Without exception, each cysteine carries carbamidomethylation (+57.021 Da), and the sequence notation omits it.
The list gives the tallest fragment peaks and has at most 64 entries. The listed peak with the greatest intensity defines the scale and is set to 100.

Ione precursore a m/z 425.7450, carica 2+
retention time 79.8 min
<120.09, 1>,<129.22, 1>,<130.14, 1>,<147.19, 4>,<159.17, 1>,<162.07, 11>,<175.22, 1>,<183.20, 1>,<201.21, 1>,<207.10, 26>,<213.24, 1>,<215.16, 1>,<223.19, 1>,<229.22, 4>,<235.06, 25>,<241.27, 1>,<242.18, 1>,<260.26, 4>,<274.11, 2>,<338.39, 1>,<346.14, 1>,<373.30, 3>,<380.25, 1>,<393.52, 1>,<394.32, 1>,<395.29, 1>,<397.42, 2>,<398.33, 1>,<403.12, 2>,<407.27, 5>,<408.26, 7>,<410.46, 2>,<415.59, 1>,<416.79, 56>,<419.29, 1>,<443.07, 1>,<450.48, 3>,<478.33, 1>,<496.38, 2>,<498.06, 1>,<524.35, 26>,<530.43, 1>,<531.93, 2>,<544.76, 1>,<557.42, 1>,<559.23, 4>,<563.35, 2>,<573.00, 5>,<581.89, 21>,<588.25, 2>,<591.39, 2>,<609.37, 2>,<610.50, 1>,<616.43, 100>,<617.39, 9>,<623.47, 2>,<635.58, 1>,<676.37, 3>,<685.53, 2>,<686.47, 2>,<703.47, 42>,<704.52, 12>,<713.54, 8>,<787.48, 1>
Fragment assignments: 616.43 -> y5; 416.79 -> parent-H2O²⁺; 703.47 -> y6; 207.10 -> a2; 235.06 -> b2; 617.39 -> y5 isotope; 260.26 -> y2; 147.19 -> y1; 373.30 -> y3; 676.37 -> a6; 685.53 -> y6-H2O; 591.39 -> b5
Leading candidate: FSGWLLK
Conf.: near certain
Monoisotopic mass: 849.4749 Da
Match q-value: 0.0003
Organism: Staphylococcus aureus
Observed mass: 849.475 Da
Order not shown by the fragments: G3-W4

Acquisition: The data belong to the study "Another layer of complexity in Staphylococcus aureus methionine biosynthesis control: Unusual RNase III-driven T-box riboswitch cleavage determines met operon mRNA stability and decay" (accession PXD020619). The analysed material came from Staphylococcus aureus subsp. aureus str. Newman. Protein digestion was performed with trypsin. Precursors were fragmented using CID. Fragments were measured at unit resolution, so match them within 0.5 m/z.